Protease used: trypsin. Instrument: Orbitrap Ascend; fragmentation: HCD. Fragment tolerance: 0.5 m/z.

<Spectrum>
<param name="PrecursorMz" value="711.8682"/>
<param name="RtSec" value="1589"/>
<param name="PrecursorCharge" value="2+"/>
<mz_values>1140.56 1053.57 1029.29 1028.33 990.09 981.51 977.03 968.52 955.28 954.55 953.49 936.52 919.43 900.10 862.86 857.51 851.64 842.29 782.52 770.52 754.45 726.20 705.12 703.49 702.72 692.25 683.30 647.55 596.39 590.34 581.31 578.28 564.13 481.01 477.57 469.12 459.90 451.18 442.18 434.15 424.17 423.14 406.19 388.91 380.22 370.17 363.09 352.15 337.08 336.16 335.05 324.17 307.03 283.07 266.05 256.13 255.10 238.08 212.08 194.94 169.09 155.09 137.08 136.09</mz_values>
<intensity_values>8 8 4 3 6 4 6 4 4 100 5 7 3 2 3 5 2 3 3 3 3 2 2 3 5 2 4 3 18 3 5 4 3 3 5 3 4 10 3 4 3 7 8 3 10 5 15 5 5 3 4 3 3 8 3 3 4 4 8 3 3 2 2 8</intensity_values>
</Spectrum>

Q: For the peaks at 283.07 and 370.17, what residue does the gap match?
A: The separation is 87.10, consistent with serine (S) at residue mass 87.03.

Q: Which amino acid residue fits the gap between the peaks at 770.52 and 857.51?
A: A difference of 86.99 is observed; it matches serine (S), residue mass 87.03.

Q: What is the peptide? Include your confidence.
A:
1. GGPASVPSSSPGTSVK(+8): near certain

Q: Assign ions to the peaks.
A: 155.09 (y1), 442.18 (y4), 596.39 (y6), 770.52 (y8), 857.51 (y9), 954.55 (y10), 1053.57 (y11), 1140.56 (y12), 212.08 (b3), 283.07 (b4), 370.17 (b5), 981.51 (b12), 324.17 (y3-NH3), 578.28 (y6-H2O), 936.52 (y10-H2O), 352.15 (b5-H2O), 451.18 (b6-H2O), 255.10 (a4), 953.49 (a12)

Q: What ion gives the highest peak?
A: The signal at m/z 954.55 is annotated y10: the last 10 residues (PSSSPGTSVK), charge 1+.

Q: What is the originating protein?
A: Cytoplasmic dynein 1 light intermediate chain 2 (DYNC1LI2, O43237), residues 398 to 413.

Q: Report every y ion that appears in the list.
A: y1, y4, y6, y8, y9, y10, y11 and y12.